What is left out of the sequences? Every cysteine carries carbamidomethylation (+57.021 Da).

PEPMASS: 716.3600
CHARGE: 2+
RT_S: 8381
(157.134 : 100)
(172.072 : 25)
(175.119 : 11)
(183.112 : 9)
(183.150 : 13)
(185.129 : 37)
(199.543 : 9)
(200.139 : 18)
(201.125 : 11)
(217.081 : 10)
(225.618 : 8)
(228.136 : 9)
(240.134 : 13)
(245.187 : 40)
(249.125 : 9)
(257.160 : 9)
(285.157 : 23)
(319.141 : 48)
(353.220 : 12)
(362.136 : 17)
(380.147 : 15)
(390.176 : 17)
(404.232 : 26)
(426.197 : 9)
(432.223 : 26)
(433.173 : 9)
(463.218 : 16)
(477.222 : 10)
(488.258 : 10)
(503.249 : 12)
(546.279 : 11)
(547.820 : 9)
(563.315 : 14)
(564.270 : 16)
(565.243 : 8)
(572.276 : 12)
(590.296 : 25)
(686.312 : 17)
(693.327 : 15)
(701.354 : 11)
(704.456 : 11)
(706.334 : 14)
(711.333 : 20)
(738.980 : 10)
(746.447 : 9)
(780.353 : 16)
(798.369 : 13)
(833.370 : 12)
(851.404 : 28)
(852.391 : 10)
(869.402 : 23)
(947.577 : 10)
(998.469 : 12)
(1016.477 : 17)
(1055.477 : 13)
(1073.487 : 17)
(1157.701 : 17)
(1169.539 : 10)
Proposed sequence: ALYDTFSAFGNIL [near certain, 99%]
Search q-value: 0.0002
Neutral mass: 1430.705 Da
Cleavage: one end was not made by the enzyme
Order not shown by the fragments: A1-L2, Y3-D4
Matched peaks:
a2 157.134
int. GN 172.072
b2 185.129
int. NI-28 200.139
int. DT 217.081
int. NI 228.136
y2 245.187
int. TF 249.125
int. GNI 285.157
int. FGN 319.141
int. YDT-18 362.136
int. YDT 380.147
int. AFGN 390.176
int. FGNI 432.223
b4 463.218
y5 563.315
b5 564.270
b6-18 693.327
b6 711.333
b7-18 780.353
b7 798.369
b8-18 851.404
b8 869.402
b9-18 998.469
b9 1016.477
b10-18 1055.477
b10 1073.487
b11-18 1169.539

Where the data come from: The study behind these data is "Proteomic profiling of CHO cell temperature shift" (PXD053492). Sample species: Cricetulus griseus. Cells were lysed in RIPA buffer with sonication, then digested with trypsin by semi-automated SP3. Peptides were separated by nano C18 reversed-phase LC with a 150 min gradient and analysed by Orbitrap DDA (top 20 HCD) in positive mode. Sample conditions: strain: CHO-K1 (monoclonal antibody producing); material: cells; medium: SFM-II; treatment: 37 °C (no shift). The protease used was trypsin. MS/MS on Orbitrap Eclipse, fragmentation by HCD.